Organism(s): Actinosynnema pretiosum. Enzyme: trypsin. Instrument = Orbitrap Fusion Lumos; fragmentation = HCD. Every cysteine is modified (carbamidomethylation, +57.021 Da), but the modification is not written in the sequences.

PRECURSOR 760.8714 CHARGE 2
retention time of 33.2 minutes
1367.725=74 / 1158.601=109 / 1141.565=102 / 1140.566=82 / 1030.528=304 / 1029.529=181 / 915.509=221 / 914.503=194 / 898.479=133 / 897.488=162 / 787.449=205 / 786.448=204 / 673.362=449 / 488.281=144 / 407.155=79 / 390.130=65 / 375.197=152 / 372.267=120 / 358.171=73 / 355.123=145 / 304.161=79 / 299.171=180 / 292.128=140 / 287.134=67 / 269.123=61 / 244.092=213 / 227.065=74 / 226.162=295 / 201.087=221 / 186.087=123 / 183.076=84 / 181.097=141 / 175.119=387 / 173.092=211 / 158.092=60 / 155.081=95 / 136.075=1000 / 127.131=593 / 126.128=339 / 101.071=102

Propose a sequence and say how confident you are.
EAYQDQLGQLAER
Conf.: almost certain, 99%
Other contenders: none in contention

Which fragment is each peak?
175.12 y1
304.16 y2
375.20 y3
488.28 y4
673.36 y6
786.45 y7
914.50 y8
1029.53 y9
201.09 b2
158.09 y1-17
287.13 y2-17
358.17 y3-17
1140.57 y10-17
183.08 b2-18
173.09 a2
186.09 internal GQ
244.09 internal QD
292.13 internal YQ
299.17 internal QLG
407.16 internal YQD
101.07 imm. Q
136.08 imm. Y
787.45 y7 13C
915.51 y8 13C
1141.57 y10-17 13C

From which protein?
Phosphate-specific transport system accessory protein PhoU (phoU, A0AA45R1W9), residues 3 to 15.